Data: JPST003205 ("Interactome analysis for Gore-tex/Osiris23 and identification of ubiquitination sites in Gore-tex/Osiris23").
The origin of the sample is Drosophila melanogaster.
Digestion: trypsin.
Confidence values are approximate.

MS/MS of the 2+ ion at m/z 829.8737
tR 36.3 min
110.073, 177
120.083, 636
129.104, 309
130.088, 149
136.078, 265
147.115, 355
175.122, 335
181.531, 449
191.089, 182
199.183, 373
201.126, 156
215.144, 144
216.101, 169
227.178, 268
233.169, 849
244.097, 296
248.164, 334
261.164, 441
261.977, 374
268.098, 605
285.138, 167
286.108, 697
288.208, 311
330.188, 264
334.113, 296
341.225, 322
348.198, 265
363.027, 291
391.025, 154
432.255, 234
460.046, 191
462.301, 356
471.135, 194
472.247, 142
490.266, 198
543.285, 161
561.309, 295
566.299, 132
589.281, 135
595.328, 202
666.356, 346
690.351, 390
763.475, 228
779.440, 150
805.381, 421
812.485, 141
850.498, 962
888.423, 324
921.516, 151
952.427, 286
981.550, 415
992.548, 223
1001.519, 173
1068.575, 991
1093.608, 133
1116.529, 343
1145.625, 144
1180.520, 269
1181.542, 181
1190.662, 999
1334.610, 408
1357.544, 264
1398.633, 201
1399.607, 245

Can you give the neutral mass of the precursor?
Neutral mass: 1657.733 Da; formula: (m/z − 1.00728) × 2.

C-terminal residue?
Arginine [R].

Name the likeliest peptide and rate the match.
1. LFSMDLM[Oxidation]DESGEIR (prob. 99%)

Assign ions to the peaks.
120.083 = imm. F, 175.122 = y1, 233.169 = a2, 261.164 = b2, 288.208 = y2, 330.188 = b3-H2O, 334.113 = internal SMD, 348.198 = b3, 561.309 = y5, 690.351 = y6, 805.381 = y7, 888.423 = y8-CH4SO, 952.427 = y8, 1116.529 = y10-CH4SO, 1334.610 = y12-CH4SO